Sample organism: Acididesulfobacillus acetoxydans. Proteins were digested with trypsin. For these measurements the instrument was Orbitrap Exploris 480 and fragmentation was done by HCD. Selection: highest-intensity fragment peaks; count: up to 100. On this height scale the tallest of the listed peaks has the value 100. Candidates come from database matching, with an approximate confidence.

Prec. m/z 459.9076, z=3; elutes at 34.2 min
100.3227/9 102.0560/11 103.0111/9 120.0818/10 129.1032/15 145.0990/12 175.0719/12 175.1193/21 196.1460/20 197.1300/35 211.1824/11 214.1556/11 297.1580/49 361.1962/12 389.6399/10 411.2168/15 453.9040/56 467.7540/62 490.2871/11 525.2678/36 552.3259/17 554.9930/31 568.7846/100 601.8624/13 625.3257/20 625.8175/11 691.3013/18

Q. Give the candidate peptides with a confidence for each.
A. QLSDILDMMRR
Assignment confidence: firm
Other candidates: n/a

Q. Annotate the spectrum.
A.
y1: 175.1193
a2: 214.1556
y4^2: 297.1580
parent-H2O^3: 453.9040
y7^2: 467.7540
y8^2: 525.2678
y9^2: 568.7846
y10^2: 625.3257
y5-NH3: 691.3013